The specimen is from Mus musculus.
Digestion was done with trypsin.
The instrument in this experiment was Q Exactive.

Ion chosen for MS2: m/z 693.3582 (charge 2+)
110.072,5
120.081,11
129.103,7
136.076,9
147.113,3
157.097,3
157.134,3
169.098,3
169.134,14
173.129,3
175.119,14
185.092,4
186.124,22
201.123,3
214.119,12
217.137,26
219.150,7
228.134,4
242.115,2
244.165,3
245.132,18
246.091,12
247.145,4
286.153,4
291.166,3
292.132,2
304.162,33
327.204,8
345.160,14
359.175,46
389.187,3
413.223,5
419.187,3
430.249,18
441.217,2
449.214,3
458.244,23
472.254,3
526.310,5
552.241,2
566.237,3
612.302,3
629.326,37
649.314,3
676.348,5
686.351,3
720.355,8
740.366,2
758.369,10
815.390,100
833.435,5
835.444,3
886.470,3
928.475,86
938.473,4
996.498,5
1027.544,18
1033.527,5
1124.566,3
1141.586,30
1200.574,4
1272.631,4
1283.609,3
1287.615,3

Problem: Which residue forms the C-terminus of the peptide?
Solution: Arginine, i.e. R.

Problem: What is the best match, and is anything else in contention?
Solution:
- IMNVIGEPIDER (99%)

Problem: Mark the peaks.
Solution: {"175.119": "y(1)", "186.124": "int(NV-CO)", "214.119": "int(NV)", "217.137": "a(2)", "245.132": "b(2)", "246.091": "int(MN)", "286.153": "y(2)-H2O", "304.162": "y(2)", "327.204": "int(NVI)", "345.160": "int(MNV)", "359.175": "b(3)", "419.187": "y(3)", "430.249": "a(4)", "441.217": "b(4)-NH3", "458.244": "b(4)", "612.302": "y(5)-NH3", "629.326": "y(5)", "740.366": "b(7)-NH3", "758.369": "y(6)", "815.390": "y(7)", "928.475": "y(8)", "1027.544": "y(9)", "1124.566": "y(10)-NH3", "1141.586": "y(10)", "1272.631": "y(11)"}

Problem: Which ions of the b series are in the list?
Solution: b2, b3 and b4.